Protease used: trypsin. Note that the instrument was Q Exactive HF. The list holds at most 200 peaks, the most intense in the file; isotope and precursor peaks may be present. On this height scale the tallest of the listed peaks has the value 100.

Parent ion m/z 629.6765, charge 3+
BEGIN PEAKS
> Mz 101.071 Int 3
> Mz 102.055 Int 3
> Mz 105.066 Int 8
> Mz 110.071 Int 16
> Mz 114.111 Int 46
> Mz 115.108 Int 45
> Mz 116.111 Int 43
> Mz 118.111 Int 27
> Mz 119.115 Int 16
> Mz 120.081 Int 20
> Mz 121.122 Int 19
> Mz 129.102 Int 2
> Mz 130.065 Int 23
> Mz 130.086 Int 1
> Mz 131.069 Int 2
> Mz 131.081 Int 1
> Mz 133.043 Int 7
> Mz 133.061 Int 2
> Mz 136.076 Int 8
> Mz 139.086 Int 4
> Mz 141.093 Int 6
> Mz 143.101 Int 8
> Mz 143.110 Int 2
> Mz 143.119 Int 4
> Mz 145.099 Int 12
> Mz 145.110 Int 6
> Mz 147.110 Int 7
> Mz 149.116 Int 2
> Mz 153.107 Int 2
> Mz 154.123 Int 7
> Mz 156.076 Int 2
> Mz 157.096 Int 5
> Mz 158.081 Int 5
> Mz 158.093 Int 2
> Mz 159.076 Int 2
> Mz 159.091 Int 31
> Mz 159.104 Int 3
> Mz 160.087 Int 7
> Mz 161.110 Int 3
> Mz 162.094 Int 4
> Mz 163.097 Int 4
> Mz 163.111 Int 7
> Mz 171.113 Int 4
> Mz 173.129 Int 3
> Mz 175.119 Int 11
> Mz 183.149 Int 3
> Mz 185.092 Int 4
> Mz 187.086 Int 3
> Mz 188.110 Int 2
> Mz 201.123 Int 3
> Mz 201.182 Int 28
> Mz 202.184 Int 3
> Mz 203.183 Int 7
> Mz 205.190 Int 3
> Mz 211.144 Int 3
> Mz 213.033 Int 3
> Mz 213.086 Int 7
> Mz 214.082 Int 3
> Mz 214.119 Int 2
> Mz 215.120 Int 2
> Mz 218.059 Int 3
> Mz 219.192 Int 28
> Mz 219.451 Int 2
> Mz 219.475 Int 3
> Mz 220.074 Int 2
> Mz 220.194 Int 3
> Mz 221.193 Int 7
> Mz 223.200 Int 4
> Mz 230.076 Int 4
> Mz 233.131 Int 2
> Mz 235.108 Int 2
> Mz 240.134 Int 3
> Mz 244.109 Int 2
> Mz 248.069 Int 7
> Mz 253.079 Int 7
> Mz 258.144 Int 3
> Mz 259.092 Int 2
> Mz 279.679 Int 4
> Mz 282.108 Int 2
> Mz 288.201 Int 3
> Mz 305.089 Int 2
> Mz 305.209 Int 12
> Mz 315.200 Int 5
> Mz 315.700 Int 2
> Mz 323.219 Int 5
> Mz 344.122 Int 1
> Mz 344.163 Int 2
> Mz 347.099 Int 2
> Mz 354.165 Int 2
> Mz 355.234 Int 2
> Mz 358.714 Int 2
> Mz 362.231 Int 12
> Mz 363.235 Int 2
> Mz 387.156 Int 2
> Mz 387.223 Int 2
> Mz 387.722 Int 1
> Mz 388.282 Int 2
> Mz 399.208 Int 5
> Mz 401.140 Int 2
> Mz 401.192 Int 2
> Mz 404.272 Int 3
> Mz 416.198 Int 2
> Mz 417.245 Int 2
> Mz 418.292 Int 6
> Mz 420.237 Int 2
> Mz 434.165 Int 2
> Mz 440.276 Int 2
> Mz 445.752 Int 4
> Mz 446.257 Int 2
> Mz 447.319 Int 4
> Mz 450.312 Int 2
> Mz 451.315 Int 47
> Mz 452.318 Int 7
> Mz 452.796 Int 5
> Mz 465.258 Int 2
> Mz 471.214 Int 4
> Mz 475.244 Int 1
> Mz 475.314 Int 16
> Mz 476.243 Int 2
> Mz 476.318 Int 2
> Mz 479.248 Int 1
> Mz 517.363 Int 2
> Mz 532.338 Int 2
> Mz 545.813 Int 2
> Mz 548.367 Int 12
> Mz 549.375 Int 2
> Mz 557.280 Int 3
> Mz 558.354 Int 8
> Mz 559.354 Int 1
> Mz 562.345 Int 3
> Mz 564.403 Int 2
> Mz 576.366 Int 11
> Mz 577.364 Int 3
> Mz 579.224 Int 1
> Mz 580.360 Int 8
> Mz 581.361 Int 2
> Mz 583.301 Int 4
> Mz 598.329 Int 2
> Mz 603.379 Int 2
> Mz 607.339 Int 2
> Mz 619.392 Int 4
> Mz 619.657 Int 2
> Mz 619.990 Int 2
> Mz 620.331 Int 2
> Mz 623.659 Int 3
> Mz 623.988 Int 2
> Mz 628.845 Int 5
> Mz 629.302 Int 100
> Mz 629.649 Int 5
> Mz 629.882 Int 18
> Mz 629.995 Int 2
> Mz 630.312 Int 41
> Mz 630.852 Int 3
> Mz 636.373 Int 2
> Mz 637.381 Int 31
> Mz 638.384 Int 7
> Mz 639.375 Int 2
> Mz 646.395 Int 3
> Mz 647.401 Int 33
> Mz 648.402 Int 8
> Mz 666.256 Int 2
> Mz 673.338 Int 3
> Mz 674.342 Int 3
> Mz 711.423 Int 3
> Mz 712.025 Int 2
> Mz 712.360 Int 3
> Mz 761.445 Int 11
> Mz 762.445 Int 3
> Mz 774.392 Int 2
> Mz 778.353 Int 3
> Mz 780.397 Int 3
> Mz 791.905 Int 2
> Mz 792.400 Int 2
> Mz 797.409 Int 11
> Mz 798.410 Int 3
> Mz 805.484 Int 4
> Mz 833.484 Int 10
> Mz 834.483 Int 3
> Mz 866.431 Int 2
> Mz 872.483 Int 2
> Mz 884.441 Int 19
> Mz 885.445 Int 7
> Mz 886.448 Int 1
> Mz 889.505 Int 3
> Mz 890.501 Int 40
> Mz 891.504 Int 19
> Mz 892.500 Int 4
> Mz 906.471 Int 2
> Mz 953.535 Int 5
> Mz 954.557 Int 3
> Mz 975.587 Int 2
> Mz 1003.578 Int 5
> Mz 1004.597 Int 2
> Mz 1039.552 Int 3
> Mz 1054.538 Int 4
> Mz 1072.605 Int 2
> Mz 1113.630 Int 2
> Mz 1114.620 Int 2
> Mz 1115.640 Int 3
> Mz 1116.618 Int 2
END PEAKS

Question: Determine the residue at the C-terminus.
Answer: Lysine (K)

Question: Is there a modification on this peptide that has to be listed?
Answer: Yes, modified as follows: an iTRAQ 8-plex tag on the N-terminus, carbamidomethylation on C9 and an iTRAQ 8-plex tag on K12.

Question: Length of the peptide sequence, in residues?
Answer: The peptide is 12 residues long.

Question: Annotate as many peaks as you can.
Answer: 451.315 (y1), 580.360 (y2), 637.381 (y3), 797.409 (y4), 399.208 (y4(2+)), 884.441 (y5), 1054.538 (y7), 362.231 (b1), 475.314 (b2), 576.366 (b3), 647.401 (b4), 833.484 (b5), 890.501 (b6), 1003.578 (b7), 562.345 (y2-H2O), 866.431 (y5-H2O), 558.354 (b3-H2O), 872.483 (b6-H2O), 1072.605 (b8-H2O), 447.319 (a2), 548.367 (a3), 805.484 (a5), 975.587 (a7), 171.113 (GI internal), 173.129 (IS-CO internal), 201.123 (IS internal), 218.059 (C[+57.0215]G internal), 220.074 (SC[+57.0215]-CO internal), 240.134 (GIS-H2O internal), 244.109 (WG internal), 248.069 (SC[+57.0215] internal), 258.144 (GIS internal), 305.089 (SC[+57.0215]G internal), 347.099 (C[+57.0215]GE internal), 102.055 (immonium E), 133.043 (immonium C(cam)), 159.091 (immonium W), 305.209 (intact tag), 114.111 (reporter ion), 115.108 (reporter ion), 116.111 (reporter ion), 118.111 (reporter ion), 119.115 (reporter ion), 121.122 (reporter ion), 363.235 (b1 iso1), 452.318 (y1 iso1), 476.318 (b2 iso1), 549.375 (a3 iso1), 559.354 (b3-H2O iso1), 577.364 (b3 iso1), 581.361 (y2 iso1), 638.384 (y3 iso1), 648.402 (b4 iso1), 798.410 (y4 iso1), 834.483 (b5 iso1), 885.445 (y5 iso1), 886.448 (y5 iso2), 891.504 (b6 iso1), 892.500 (b6 iso2)

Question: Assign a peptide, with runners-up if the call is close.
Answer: [+304.2054]-GITAWGISC[+57.0215]GEK[+304.2054]
How sure: 0.99

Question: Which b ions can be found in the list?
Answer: b1, b2, b3, b4, b5, b6 and b7.

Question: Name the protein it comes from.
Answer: Masquerade-like protein (C7M84_000416, A0A3R7N9H7), residues 788 to 799.